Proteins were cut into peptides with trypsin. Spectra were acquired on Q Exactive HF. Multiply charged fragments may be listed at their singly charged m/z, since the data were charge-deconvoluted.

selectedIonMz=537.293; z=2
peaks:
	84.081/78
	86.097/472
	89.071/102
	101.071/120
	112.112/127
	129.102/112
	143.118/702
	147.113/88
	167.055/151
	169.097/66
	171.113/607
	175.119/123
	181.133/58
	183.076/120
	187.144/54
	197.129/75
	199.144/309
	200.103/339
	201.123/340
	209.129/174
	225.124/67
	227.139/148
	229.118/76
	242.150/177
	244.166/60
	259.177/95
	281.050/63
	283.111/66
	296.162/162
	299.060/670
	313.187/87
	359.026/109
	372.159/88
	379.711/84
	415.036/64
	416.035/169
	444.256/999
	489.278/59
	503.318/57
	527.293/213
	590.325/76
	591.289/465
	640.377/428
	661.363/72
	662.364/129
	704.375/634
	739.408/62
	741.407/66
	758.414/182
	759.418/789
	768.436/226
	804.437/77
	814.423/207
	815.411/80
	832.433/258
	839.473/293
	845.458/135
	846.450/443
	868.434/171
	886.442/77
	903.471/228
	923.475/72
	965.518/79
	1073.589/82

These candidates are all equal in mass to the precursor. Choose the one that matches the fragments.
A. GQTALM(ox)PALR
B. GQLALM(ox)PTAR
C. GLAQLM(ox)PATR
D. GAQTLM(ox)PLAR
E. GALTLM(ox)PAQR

Best fit: C

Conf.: 99%
Peak labels: 444.256 y4; 143.118 a2; 704.375 y6; 171.113 b2; 86.097 Imm-L/I; 591.289 y5; 640.377 y6-CH4SO; 839.473 y8-CH4SO; 832.433 y7; 903.471 y8; 768.436 y7-CH4SO; 527.293 y5-CH4SO; 814.423 y7-H2O; 242.150 b3; 175.119 y1; 101.071 Imm-Q; 313.187 internal-LAQ; 815.411 y7-NH3; 886.442 y8-NH3